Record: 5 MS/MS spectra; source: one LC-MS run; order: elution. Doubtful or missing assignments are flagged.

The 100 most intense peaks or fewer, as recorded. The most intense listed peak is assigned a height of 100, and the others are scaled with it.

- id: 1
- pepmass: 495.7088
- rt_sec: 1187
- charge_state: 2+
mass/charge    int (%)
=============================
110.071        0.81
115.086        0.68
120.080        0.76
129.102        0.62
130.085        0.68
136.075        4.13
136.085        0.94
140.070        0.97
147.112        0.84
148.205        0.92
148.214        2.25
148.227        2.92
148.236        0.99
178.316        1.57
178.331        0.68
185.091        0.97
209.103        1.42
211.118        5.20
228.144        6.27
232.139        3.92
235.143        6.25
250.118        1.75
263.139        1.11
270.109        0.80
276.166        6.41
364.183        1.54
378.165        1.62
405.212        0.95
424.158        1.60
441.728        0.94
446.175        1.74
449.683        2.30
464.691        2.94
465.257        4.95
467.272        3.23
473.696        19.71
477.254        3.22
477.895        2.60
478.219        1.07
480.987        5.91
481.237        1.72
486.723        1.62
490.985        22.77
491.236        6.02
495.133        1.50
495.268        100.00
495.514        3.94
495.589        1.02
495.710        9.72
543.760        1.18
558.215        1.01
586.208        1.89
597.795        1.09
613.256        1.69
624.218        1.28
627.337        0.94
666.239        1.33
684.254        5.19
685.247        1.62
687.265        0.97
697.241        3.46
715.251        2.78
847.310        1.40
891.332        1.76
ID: none found

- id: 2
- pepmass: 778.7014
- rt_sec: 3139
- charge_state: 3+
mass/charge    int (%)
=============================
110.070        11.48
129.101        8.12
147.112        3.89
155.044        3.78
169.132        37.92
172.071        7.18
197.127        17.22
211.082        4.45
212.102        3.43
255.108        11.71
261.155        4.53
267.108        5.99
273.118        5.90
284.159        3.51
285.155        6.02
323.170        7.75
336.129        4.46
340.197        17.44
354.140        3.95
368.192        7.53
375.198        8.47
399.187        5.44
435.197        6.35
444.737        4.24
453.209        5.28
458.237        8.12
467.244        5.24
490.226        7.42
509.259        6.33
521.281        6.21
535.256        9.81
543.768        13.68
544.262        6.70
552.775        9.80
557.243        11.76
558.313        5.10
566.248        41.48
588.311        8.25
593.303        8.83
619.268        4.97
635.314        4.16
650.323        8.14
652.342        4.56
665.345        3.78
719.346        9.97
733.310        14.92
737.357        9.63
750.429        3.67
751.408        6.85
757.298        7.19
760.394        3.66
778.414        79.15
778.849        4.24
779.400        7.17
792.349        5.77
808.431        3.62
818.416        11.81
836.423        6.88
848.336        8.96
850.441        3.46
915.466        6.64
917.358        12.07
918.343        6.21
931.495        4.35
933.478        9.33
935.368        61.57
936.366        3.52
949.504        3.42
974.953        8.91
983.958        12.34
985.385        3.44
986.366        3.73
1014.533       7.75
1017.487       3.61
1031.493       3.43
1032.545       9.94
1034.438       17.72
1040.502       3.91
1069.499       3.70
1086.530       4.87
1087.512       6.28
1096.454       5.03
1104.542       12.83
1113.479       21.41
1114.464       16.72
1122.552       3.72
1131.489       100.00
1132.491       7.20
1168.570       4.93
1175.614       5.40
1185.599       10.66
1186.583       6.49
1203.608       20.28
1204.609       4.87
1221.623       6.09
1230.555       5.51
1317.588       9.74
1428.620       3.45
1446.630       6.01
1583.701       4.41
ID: GNT(-h2o)IGNIVHESVPVSDNEDNNK
Estimated confidence: 0.70
Not ruled out: other, 0.30
Ions assigned:
- y(1)+, 147.112
- y(2)+, 261.155
- y(3)+, 375.198
- y(4)+, 490.226
- y(5)+, 619.268
- y(6)+, 733.310
- y(7)+, 848.336
- y(8)+, 935.368
- y(9)+, 1034.438
- y(10)+, 1131.489
- y(10)++, 566.248
- y(11)+, 1230.555
- y(12)+, 1317.588
- y(13)+, 1446.630
- y(14)+, 1583.701
- y(14)++, 792.349
- y(18)++, 983.958
- y(19)++, 1040.502
- b(2)+, 172.071
- b(3)+, 255.108
- b(4)+, 368.192
- b(7)+, 652.342
- b(8)+, 751.408
- b(9)++, 444.737
- b(10)++, 509.259
- b(11)+, 1104.542
- b(11)++, 552.775
- b(12)+, 1203.608
- y(1)-H2O+, 129.101
- y(8)-H2O+, 917.358
- y(8)-NH3+, 918.343
- y(10)-H2O+, 1113.479
- y(10)-NH3+, 1114.464
- y(10)-H2O++, 557.243
- y(13)-H2O+, 1428.620
- y(18)-H2O++, 974.953
- y(19)-H2O++, 1031.493
- b(2)-NH3+, 155.044
- b(7)-NH3+, 635.314
- b(11)-H2O+, 1086.530
- b(11)-NH3+, 1087.512
- b(11)-H2O++, 543.768
- b(11)-NH3++, 544.262
- b(12)-H2O+, 1185.599
- b(12)-NH3+, 1186.583
- b(12)-H2O++, 593.303
- a(4)+, 340.197
- a(12)+, 1175.614
- T(-h2o)I-CO internal, 169.132
- T(-h2o)I internal, 197.127
- HE internal, 267.108
- SVP internal, 284.159
- IGN internal, 285.155
- HES-H2O internal, 336.129
- HES internal, 354.140
- PVSD internal, 399.187
- VHES internal, 453.209
- Imm-H, 110.070
- y(8)+ M+1, 936.366
- y(10)+ M+1, 1132.491
- b(12)+ M+1, 1204.609

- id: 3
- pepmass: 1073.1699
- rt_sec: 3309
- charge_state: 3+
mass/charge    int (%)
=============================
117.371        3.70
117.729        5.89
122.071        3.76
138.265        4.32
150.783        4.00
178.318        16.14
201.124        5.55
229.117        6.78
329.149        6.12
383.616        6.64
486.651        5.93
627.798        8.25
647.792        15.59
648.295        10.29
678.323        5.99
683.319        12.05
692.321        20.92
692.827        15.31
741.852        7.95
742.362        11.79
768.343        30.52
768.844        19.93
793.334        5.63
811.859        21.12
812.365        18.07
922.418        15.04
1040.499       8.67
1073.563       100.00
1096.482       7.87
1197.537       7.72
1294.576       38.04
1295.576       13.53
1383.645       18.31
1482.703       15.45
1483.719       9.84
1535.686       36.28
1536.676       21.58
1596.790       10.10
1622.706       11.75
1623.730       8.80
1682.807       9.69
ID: GETVTHLSSGADVEVISPGSPTSSPSYEDSPK
Estimated confidence: 0.90
Not ruled out: none in contention
Ions assigned:
- y(8)+, 922.418
- y(10)+, 1096.482
- y(11)+, 1197.537
- y(12)+, 1294.576
- y(12)++, 647.792
- y(15)+, 1535.686
- y(15)++, 768.343
- y(16)+, 1622.706
- y(16)++, 811.859
- b(11)+, 1040.499
- b(13)++, 627.798
- b(14)+, 1383.645
- b(14)++, 692.321
- b(15)+, 1482.703
- b(15)++, 741.852
- b(17)+, 1682.807
- b(14)-H2O++, 683.319
- TV internal, 201.124
- VE internal, 229.117
- y(12)++ M+1, 648.295
- b(14)++ M+1, 692.827
- y(15)++ M+1, 768.844
- y(16)++ M+1, 812.365
- y(12)+ M+1, 1295.576
- b(15)+ M+1, 1483.719
- y(15)+ M+1, 1536.676

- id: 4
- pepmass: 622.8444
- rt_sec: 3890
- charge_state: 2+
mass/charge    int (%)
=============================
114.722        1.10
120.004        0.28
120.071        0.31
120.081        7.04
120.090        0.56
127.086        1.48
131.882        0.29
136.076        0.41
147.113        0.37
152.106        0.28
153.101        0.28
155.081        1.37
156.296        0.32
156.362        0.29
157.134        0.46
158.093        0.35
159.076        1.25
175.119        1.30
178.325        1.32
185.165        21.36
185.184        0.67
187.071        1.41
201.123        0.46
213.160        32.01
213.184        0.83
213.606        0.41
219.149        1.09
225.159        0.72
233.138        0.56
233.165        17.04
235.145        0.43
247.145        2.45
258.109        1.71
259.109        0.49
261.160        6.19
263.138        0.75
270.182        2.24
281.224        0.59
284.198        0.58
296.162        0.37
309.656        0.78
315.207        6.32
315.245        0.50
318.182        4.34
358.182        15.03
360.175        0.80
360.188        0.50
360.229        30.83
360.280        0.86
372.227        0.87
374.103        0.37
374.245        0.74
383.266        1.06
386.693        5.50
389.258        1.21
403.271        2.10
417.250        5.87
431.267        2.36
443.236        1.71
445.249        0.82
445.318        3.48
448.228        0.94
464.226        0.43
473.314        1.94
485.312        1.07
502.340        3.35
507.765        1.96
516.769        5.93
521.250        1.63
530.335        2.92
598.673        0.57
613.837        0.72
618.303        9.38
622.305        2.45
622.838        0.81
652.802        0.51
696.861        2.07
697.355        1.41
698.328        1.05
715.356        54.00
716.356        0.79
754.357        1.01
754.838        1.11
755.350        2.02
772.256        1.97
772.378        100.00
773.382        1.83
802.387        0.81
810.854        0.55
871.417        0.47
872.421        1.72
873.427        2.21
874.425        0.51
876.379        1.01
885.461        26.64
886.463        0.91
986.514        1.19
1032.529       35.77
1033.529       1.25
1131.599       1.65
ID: IVFIGPPGSAMR
Estimated confidence: 0.90
Not ruled out: none in contention
Ions assigned:
- y(1)+, 175.119
- y(4)+, 464.226
- y(5)+, 521.250
- y(6)+, 618.303
- y(6)++, 309.656
- y(7)+, 715.356
- y(7)++, 358.182
- y(8)+, 772.378
- y(8)++, 386.693
- y(9)+, 885.461
- y(9)++, 443.236
- y(10)+, 1032.529
- y(10)++, 516.769
- y(11)+, 1131.599
- b(2)+, 213.160
- b(3)+, 360.229
- b(4)+, 473.314
- b(5)+, 530.335
- y(1)-NH3+, 158.093
- y(7)-NH3+, 698.328
- y(8)-NH3+, 755.350
- y(10)-H2O++, 507.765
- a(2)+, 185.165
- a(4)+, 445.318
- a(5)+, 502.340
- precursor-H2O++, 613.837
- GP-CO internal, 127.086
- GP internal, 155.081
- SA internal, 159.076
- VF-CO internal, 219.149
- FI-CO internal, 233.165
- VF internal, 247.145
- FI internal, 261.160
- FIG internal, 318.182
- VFIG internal, 417.250
- Imm-F, 120.081
- y(7)+ M+1, 716.356
- y(8)+ M+1, 773.382
- y(9)+ M+1, 886.463
- y(10)+ M+1, 1033.529

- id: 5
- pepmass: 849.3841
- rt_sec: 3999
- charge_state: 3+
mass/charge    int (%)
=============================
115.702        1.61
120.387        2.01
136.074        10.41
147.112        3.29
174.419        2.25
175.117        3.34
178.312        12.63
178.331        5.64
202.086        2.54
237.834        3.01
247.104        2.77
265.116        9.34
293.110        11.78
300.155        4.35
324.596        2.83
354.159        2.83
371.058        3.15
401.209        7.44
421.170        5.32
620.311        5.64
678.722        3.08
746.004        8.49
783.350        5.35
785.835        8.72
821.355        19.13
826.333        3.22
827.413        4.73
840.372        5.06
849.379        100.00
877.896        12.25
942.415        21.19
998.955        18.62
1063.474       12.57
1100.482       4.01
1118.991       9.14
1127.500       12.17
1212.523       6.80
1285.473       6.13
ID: YEQELEIATQEYEHYNN(deam)MLK
Estimated confidence: 0.50
Not ruled out: YEQELEIATQEYEHYN(deam)NMLK, 0.45
Ions assigned for the leading candidate:
- y(1)+, 147.112
- y(6)+, 783.350
- y(9)+, 1212.523
- y(12)++, 785.835
- y(13)++, 821.355
- y(14)++, 877.896
- y(15)++, 942.415
- y(16)++, 998.955
- y(17)++, 1063.474
- y(18)++, 1127.500
- b(2)+, 293.110
- b(3)+, 421.170
- y(18)-NH3++, 1118.991
- a(2)+, 265.116
- precursor+++, 849.379
- Imm-Y, 136.074

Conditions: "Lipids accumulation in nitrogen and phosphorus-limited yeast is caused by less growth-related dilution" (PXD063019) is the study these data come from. Species listed for the study: Yarrowia lipolytica and Rhodotorula toruloides. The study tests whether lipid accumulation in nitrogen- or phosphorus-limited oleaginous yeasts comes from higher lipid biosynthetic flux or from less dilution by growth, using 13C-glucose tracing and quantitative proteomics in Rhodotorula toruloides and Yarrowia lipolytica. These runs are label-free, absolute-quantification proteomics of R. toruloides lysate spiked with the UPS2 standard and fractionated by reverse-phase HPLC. For digestion, trypsin was used. The peptide ions were fragmented by HCD.